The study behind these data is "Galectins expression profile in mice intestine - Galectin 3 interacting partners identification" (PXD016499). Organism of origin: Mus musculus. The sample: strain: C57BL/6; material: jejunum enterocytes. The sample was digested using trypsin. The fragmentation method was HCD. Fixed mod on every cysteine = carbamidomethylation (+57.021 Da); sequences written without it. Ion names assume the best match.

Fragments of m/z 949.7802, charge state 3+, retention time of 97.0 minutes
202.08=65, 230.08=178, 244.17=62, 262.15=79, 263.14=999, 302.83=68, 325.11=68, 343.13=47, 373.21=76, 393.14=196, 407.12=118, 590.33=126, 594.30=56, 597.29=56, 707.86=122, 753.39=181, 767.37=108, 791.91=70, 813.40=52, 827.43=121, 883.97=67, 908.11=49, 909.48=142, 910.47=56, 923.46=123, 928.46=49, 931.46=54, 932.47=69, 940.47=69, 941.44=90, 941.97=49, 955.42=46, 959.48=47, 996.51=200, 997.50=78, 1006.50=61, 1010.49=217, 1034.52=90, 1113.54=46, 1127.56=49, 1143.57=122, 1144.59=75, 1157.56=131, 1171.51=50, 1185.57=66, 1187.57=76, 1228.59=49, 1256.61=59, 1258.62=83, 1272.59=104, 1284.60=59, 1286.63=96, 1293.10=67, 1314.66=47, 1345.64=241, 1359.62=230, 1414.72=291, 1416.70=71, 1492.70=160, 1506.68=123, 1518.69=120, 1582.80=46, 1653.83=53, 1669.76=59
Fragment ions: 263.14: y2, 594.30: b10^2, 597.29: int. PAALED, 707.86: b12^2, 791.91: b14^2, 827.43: b15^2, 883.97: b16^2, 959.48: b8, 997.50: b18-NH3^2, 1034.52: b19^2, 1127.56: b20^2, 1171.51: y21-NH3^2, 1187.57: b10, 1228.59: b22^2, 1284.60: b23-NH3^2, 1286.63: b11, 1293.10: b23^2, 1414.72: b12, 1582.80: b14, 1653.83: b15
What it could be: {"KTVCIYGHLDVQPAALEDGWDSEPF": "probable"}
PTMs: only the fixed ones; Formula: C128H187N31O41S; Calculated monoisotopic mass: 2846.3221 Da; Precursor mass error: -1.2 ppm; Matched intensity: 36%; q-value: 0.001; Protein match: Cytosolic non-specific dipeptidase (Cndp2, Q9D1A2); Residues: 92-116; Taxon: Mus musculus; Neutral mass: 2846.319 Da; Specificity: one end was not made by the enzyme; Order not fixed by the main ion series: K1-H8, L9-D10, P13-A14, E17-G19, D21-S22, P24-F25